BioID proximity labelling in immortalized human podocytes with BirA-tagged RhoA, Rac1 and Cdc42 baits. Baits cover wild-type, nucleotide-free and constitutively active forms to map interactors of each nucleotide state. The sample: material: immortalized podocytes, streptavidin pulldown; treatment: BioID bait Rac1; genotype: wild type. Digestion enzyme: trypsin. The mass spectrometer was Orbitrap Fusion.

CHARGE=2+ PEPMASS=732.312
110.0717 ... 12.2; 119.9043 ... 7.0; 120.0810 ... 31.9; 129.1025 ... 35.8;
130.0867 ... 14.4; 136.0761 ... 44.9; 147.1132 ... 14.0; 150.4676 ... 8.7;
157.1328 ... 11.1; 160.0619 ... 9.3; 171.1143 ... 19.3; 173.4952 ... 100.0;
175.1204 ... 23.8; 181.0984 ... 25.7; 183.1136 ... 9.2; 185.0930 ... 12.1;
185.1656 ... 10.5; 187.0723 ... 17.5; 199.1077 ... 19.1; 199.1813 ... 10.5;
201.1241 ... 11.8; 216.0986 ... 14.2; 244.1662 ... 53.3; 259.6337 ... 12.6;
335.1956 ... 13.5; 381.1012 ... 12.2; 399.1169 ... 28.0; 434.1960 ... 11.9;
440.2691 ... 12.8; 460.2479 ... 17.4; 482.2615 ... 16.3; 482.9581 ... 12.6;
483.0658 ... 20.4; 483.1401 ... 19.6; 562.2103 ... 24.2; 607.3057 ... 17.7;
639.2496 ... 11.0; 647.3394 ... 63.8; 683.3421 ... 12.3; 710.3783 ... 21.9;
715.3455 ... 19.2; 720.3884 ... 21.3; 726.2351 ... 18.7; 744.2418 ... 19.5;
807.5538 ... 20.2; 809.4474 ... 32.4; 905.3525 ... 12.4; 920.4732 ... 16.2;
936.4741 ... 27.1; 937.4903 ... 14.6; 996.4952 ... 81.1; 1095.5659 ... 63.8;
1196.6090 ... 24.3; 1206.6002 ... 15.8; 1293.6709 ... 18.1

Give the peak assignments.
y1 +K	147.1132
y2 +P	244.1662
y4 +SE	460.2479
y5 +F	607.3057
y6 +L	720.3884
y8 +DT	936.4741
b4	399.1169
b7 +EDT	744.2418
y1-H2O	129.1025
y1-NH3	130.0867
b4-H2O	381.1012
b7-H2O	726.2351
immonium F	120.0810

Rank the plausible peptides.
[Gln->pyro-Glu]-QDDGEDTLFSEPK, probability 99%

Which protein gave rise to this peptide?
Uncharacterized protein C1orf198 (C1orf198, Q9H425), residues 294 to 306.

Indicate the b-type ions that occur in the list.
b4 and b7.